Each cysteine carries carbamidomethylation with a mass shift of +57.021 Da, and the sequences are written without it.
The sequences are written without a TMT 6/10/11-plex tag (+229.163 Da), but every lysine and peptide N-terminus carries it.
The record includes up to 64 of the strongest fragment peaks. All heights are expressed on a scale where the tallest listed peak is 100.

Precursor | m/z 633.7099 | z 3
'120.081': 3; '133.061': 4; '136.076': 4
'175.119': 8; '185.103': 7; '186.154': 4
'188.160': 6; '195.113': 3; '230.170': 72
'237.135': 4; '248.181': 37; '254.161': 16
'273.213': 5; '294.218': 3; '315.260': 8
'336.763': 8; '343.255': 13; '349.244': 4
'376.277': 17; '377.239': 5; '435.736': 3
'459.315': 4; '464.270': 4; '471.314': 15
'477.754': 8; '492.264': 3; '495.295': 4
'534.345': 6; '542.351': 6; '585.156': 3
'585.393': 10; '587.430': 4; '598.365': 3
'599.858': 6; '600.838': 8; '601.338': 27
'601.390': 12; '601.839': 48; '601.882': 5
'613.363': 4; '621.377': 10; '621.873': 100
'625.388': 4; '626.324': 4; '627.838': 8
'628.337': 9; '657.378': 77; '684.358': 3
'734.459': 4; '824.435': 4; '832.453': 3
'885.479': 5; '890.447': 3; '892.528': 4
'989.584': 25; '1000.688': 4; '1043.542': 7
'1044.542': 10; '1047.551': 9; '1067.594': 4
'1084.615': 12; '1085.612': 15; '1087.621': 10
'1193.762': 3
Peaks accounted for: 621.873 is y10(2+) | 657.378 is b4 | 230.170 is cleaved tag | 989.584 is y8 | 376.277 is y1 | 471.314 is b2 | 343.255 is b1 | 621.377 is y4 | 315.260 is a1 | 542.351 is b3 | 534.345 is y3 | 459.315 is y2-H2O | 495.295 is y8(2+) | 613.363 is y10-NH3(2+) | 734.459 is y5 | 892.528 is y7
Possible sequences: {"LQADPRPGTLSGTK": "99%"}
Modified residues: only the fixed ones; Chemical formula: C77[13C]8H145N21[15N]2O25; Precursor error: +4.6 ppm; Share of listed intensity explained: 49%; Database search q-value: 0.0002; Protein match: Octanoyl-[acyl-carrier-protein]:protein N-octanoyltransferase LIPT2, mitochondrial (Lipt2, Q9D009); Residues: 30-43; Protein's organism: Mus musculus; Measured neutral mass: 1898.108 Da

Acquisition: Taxonomy: Mus musculus. The sample: material: spinal cord, Triton X-100 insoluble fraction; extract: 0.5% Triton X-100 insoluble fraction. The digesting enzyme was trypsin. These spectra were measured on Orbitrap Fusion Lumos.